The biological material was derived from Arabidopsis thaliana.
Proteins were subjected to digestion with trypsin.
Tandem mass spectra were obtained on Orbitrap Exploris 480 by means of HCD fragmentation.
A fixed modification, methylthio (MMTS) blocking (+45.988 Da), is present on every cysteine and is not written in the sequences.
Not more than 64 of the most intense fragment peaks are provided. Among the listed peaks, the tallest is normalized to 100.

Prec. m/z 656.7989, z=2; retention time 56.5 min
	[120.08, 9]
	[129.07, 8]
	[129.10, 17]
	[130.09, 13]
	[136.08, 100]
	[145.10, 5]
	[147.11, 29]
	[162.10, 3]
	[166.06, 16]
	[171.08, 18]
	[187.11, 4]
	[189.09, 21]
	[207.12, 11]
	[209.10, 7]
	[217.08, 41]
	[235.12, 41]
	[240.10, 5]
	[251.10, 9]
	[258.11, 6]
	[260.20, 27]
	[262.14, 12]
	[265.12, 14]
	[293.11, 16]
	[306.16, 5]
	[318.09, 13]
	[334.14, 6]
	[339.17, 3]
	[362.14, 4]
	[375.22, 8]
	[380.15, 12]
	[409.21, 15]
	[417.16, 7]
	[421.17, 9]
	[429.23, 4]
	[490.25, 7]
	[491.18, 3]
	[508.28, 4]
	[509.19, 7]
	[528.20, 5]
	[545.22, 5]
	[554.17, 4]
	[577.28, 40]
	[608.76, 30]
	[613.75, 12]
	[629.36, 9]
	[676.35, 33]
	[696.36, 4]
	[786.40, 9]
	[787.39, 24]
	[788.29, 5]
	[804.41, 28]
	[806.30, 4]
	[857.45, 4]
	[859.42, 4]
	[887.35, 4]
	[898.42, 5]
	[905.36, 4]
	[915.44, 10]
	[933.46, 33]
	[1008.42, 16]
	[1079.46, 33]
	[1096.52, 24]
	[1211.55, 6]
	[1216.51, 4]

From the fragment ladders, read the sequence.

Converting the precursor at m/z 656.7989 (2+) to neutral mass gives 1311.583 Da.

y series read C-terminus first; origin at water plus a proton (19.018):
y1 147.11: +128.09 = K
y2 260.20: +113.09 = L/I
y3 375.22: +115.02 = D
y4 490.25: +115.03 = D
y5 577.28: +87.03 = S
y6 676.35: +99.07 = V
y7 804.41: +128.06 = Q
y8 933.46: +129.05 = E
y9 1096.52: +163.06 = Y
y10 1211.55: +115.03 = D
Whole peptide (MH+) minus the last y ion: 101.04 = T

b ions read from the N-terminal end; the starting point is a proton (1.007):
b2 217.08: +216.07 = a gap that could be D + T, or E + S
b3 380.15: +163.07 = Y
b4 509.19: +129.04 = E

The matched peptide reads TDYEQVSDDIK and has a calculated mass of 1311.583 Da. Note that the steps do not separate L from I.

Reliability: 0.99
Fragment annotation: 136.08 -> imm(Y); 217.08 -> b2+; 577.28 -> y5+; 676.35 -> y6+; 933.46 -> y8+; 147.11 -> y1+; 804.41 -> y7+; 260.20 -> y2+; 1096.52 -> y9+; 787.39 -> y7-NH3+; 189.09 -> a2+; 129.10 -> y1-H2O+; 293.11 -> internal YE; 265.12 -> internal YE-CO; 318.09 -> internal SDD; 130.09 -> y1-NH3+; 380.15 -> b3+; 915.44 -> y8-H2O+; 421.17 -> internal YEQ; 786.40 -> y7-H2O+; 375.22 -> y3+; 490.25 -> y4+; 417.16 -> internal VSDD; 509.19 -> b4+; 258.11 -> internal EQ; 1211.55 -> y10+; 240.10 -> internal EQ-H2O; 362.14 -> b3-H2O+; 187.11 -> internal VS; 491.18 -> b4-H2O+